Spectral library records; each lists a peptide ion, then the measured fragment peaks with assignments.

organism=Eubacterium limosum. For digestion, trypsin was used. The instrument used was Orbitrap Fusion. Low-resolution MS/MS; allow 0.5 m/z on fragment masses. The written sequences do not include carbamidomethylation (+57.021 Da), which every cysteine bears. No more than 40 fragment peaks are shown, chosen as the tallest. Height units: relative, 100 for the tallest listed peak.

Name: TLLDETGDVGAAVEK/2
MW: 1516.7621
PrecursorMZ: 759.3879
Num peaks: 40
446.36 21 y4
517.40 25 y5
572.39 28 b5
574.37 85 y6
575.31 21 y6+i
609.56 52
610.33 100
645.50 23 a6
652.45 67 y13^2
667.26 18
667.87 30
673.43 45 y7 or b6
706.59 30
714.48 24
716.51 26
723.97 25
733.07 31
736.99 22
741.36 44
750.22 96 parent-H2O^2
750.93 59
803.46 30
845.47 79 y9
846.51 38 y9+i
854.45 19
890.49 39
891.61 20
944.58 39 b9
946.52 58 y10
947.52 31 y10+i
1072.62 19 b11
1075.55 25 y11
1143.72 19 b12
1190.61 52 y12
1191.64 25 y12+i
1219.66 22
1242.61 30 b13
1303.69 25 y13
1370.73 27
1371.86 25
Estimated confidence: 0.99

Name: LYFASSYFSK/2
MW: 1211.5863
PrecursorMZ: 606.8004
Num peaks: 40
219.16 4
247.21 6
249.23 44 a2
263.19 3
277.21 28 b2
379.28 5
381.15 9 y3
424.30 18 b3
476.97 6
487.64 3
494.51 5
495.30 18 b4
496.21 7 b4+i
544.24 10 y4
550.85 5
554.72 7
559.92 7
572.68 17
579.91 7
582.58 6
589.03 6
598.07 28 parent-H2O^2
613.57 3
631.32 16 y5
635.44 3
656.92 8
669.28 5 b6
718.41 37 y6
719.34 15 y6+i
739.05 5
787.97 31
789.45 32 y7
790.42 19 y7+i
814.56 5 b7-H2O
816.62 3
861.58 6
918.45 4 y8-H2O
936.56 100 y8
937.52 74 y8+i
938.61 3
Estimated confidence: 0.99

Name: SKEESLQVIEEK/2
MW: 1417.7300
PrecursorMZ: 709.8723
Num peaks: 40
258.17 10 y2-H2O
345.22 11 b3
387.24 24 y3-H2O
405.24 11 y3
518.33 24 y4
584.29 10
617.42 25 y5
656.63 19
657.64 25
666.46 10 y11^2
674.35 19 b6
675.09 17
687.46 100
688.43 33
691.67 17
692.60 11
697.26 11
700.77 36 parent-H2O^2
701.55 40
715.41 15
728.49 9 y6-NH3
732.40 13
733.34 18
745.46 18 y6
857.56 27
858.57 22 y7
901.54 23 b8
928.60 9 y8-NH3
945.64 37 y8
946.62 15 y8+i
1014.65 33 b9
1074.62 37 y9
1075.66 16 y9+i
1143.67 30 b10
1144.62 12 b10+i
1158.59 12
1176.57 28
1203.67 78 y10
1204.66 35 y10+i
1272.74 13 b11
Estimated confidence: 0.99